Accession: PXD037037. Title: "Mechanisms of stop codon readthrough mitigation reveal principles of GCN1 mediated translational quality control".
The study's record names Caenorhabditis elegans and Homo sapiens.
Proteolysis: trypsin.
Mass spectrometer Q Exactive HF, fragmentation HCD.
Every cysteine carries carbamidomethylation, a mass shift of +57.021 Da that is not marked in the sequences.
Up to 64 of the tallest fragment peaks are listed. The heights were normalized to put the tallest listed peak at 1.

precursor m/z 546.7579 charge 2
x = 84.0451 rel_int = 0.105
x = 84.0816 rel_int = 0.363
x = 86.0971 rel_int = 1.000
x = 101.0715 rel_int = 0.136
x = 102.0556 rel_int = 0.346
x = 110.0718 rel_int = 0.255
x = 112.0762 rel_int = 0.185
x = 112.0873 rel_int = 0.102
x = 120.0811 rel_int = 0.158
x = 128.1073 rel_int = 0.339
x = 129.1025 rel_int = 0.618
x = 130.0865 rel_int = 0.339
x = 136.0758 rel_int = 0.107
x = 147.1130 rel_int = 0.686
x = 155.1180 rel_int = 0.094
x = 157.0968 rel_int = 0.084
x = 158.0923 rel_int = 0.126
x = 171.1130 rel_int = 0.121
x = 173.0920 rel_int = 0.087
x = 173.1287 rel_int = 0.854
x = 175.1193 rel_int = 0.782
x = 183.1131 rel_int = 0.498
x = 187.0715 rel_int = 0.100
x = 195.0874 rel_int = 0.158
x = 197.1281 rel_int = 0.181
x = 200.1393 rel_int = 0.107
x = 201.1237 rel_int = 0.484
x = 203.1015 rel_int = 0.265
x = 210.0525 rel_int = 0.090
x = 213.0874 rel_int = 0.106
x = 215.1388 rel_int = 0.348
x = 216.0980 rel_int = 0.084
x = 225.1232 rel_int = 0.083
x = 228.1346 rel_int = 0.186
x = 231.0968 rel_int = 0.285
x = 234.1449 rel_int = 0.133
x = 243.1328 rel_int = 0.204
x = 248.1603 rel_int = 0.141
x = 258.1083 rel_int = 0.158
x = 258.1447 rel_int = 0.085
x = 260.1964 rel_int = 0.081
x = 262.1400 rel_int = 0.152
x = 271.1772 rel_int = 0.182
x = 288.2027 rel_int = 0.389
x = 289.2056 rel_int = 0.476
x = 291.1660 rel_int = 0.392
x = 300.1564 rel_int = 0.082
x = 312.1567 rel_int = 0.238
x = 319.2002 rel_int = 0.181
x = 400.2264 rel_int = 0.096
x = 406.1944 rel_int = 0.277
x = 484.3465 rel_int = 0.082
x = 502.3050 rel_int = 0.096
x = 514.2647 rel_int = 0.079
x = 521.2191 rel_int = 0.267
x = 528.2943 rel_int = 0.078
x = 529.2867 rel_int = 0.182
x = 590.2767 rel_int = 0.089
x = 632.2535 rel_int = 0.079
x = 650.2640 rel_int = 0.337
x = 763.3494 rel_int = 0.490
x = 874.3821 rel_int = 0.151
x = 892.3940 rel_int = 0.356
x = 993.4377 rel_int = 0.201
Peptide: VTELEDDGSK
Confidence in the match: 99%
Not ruled out: none in contention
Modifications: none
Intensity explained: 61%
Protein: Chromo domain-containing protein (cec-8, Q95XW8)
Residues: 103-112
Assignments:
84.0451: imm(E-H2O)
84.0816: imm(K-NH3)
86.0971: imm(L/I)
102.0556: imm(E)
129.1025: y1-H2O
130.0865: y1-NH3
147.1130: y1
173.1287: a2
183.1131: b2-H2O
201.1237: b2
203.1015: internal TE-CO
213.0874: internal TE-H2O
215.1388: internal EL-CO
225.1232: internal EL-H2O
231.0968: internal TE
234.1449: y2
243.1328: internal EL
291.1660: y3
312.1567: b3-H2O
406.1944: y4
521.2191: y5
632.2535: y6-H2O
650.2640: y6
763.3494: y7
874.3821: y8-H2O
892.3940: y8
993.4377: y9